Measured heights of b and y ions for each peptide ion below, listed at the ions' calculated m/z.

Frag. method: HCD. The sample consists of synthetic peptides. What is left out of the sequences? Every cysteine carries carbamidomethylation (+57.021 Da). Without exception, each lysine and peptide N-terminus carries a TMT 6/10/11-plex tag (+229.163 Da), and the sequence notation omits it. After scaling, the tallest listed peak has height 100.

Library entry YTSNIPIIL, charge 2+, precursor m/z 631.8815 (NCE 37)
132.102	1	y1
245.186	21	y2
393.234	6	b1
455.323	5	y4
494.281	5	b2
581.313	8	b3
695.356	100	b4
808.440	98	b5
905.493	7	b6
1018.577	18	b7

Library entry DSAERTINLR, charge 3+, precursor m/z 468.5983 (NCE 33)
175.119	60	y1
288.203	7	y2
345.197	27	b1
386.743	53	y6^2
394.709	33	b5^2
402.246	33	y3
432.229	20	b2
445.232	13	b6^2
451.264	7	y7^2
501.775	20	b7^2
503.266	40	b3
515.330	27	y4
530.299	93	y9^2
558.796	100	b8^2
615.338	40	b9^2
616.378	40	y5
632.309	27	b4

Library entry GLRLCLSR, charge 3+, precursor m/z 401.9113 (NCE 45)
175.119	98	y1
262.151	42	y2
278.692	46	b3^2
287.192	100	b1
335.234	4	b4^2
375.235	31	y3
400.276	51	b2
402.729	2	y6^2
415.249	6	b5^2
459.271	3	y7^2
515.307	5	b7^2
535.266	49	y4
556.377	2	b3
648.350	33	y5
669.461	2	b4
829.492	2	b5

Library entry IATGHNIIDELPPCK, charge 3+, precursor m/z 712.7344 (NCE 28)
317.183	4	y3^2
355.213	5	b5^2
365.710	64	y4^2
376.276	5	y1
412.235	39	b6^2
468.777	36	b7^2
525.319	16	b8^2
536.306	3	y2
572.361	1	b4
582.832	33	b9^2
633.359	28	y3
647.354	95	b10^2
703.896	36	b11^2
709.419	4	b5
730.412	100	y4
752.422	2	b12^2
823.462	2	b6
843.496	4	y5
936.546	3	b7
972.539	2	y6
1087.566	6	y7
1164.657	1	b9
1200.650	4	y8
1293.700	4	b10
1406.784	11	b11

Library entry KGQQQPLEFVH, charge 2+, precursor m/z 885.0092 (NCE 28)
156.077	43	y1
255.145	13	y2
402.214	11	y3
514.816	11	b5^2
531.256	5	y4
563.343	2	b6^2
587.428	6	b1
619.885	11	b7^2
684.406	63	b8^2
741.393	13	y6
757.940	93	b9^2
772.508	3	b3
807.474	100	b10^2
900.567	6	b4
1028.625	21	b5
1182.590	2	y10
1238.762	5	b7
1367.805	9	b8
1514.873	6	b9
1613.942	9	b10

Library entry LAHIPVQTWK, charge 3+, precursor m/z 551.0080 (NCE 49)
276.179	11	b3^2
332.721	1	b4^2
343.254	50	b1
376.276	32	y1
414.291	100	b2
551.350	55	b3
562.355	18	y2
663.403	11	y3
664.434	7	b4
791.461	4	y4
890.530	1	y5

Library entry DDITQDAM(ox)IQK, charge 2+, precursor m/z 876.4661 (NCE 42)
345.197	24	b1
376.276	27	y1
460.224	100	b2
504.334	19	y2
573.308	20	b3
617.418	9	y3
674.356	12	b4
802.414	7	b5
917.441	26	b6
988.478	11	b7

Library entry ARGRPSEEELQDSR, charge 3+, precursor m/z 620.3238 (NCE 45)
175.119	21	y1
262.151	100	y2
301.207	3	b1
335.719	2	b4^2
377.178	3	y3
457.308	1	b2
492.283	3	b7^2
505.237	3	y4
514.330	3	b3
556.804	6	b8^2
618.321	6	y5
621.325	11	b9^2
677.867	3	b10^2
741.897	3	b11^2
747.363	5	y6
799.410	6	b12^2
842.926	3	b13^2
876.406	3	y7
1005.448	2	y8
1092.480	2	y9
1189.533	6	y10

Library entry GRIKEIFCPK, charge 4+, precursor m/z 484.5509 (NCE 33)
222.150	3	b2^2
237.168	16	y2^2
317.183	4	y3^2
348.231	30	b5^3
376.276	30	y1
385.925	5	b6^3
434.948	13	b7^3
473.328	100	y2
488.292	59	b8^3
520.643	2	b9^3
521.842	4	b5^2
550.337	2	y9^3
578.384	3	b6^2
633.359	10	y3
651.919	7	b7^2
731.934	4	b8^2
780.428	4	y4
893.512	4	y5